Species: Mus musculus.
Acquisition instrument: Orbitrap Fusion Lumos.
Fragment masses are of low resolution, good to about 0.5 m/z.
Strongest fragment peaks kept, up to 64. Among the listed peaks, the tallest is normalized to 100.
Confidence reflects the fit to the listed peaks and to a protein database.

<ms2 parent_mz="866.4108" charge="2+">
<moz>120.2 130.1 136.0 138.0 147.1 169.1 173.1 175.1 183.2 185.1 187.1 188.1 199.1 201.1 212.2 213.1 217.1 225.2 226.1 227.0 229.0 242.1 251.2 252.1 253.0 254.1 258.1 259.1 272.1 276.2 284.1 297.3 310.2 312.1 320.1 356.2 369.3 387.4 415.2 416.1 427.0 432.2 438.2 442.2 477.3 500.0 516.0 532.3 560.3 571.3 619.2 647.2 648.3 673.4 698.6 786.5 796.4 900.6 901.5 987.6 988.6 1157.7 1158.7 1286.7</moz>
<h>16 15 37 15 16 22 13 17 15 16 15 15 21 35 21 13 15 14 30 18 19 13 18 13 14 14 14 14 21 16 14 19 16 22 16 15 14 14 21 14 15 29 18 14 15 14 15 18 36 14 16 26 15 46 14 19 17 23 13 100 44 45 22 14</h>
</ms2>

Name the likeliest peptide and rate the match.
1) FS(ph)MEGISNILQSGIR (near certain)

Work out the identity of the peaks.
| m/z | ion |
|---|---|
| 175.1 | y1 |
| 432.2 | y4 |
| 560.3 | y5 |
| 673.4 | y6 |
| 786.5 | y7 |
| 900.6 | y8 |
| 987.6 | y9 |
| 1157.7 | y11 |
| 1286.7 | y12 |
| 217.1 | b2-H3PO4 |
| 477.3 | b4-H3PO4 |
| 647.2 | b6-H3PO4 |
| 901.5 | y8 isotope |
| 988.6 | y9 isotope |
| 1158.7 | y11 isotope |

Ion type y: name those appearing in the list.
y1, y4, y5, y6, y7, y8, y9, y11 and y12.

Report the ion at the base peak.
m/z 987.6 is y9: the last 9 residues (SNILQSGIR), charge 1+.

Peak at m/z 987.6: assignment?
Identity of m/z 987.6: y9 - the last 9 residues (SNILQSGIR), charge 1+.

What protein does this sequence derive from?
Fasciculation and elongation protein zeta-1 (Fez1, Q8K0X8), residues 315 to 329.